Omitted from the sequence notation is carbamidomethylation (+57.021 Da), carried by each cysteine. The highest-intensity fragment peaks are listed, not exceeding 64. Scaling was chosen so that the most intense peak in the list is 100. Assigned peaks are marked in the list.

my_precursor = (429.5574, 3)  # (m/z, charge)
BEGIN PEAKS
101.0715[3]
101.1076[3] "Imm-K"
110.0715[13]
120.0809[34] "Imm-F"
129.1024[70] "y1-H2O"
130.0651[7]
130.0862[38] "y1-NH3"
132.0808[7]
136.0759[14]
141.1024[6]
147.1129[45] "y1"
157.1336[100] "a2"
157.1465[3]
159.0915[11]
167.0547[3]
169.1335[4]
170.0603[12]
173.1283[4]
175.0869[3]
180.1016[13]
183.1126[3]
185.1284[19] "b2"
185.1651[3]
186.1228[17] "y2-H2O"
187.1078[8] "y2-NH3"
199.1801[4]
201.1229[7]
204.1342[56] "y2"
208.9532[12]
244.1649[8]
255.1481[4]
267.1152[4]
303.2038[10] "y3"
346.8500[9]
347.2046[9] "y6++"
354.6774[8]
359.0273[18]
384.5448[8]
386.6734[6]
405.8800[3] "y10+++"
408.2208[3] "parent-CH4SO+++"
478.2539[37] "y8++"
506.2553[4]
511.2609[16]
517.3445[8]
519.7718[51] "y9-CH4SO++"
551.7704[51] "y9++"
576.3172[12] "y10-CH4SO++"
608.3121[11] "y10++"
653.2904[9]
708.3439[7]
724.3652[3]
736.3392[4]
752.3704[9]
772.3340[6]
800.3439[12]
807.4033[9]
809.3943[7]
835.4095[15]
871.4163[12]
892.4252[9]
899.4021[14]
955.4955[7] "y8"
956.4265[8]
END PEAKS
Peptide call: ALM(ox)FDRSFVGK
Certainty: 0.99
Not ruled out: nothing close
Monoisotopic mass: 1285.6489 Da
Precursor mass error: +1.1 ppm
Matched intensity: 62%
Backbone bonds with an ion: 7 of 10
From protein: Phosphoglucomutase-1 (PGM1, P36871)
Measured neutral mass: 1285.650 Da
Residues whose order the peaks leave open: F4-D5, R6-F8

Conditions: Sample origin: Homo sapiens. Recorded for this sample: method: Q Exactive, LC-MS/MS. Dissociation method: HCD.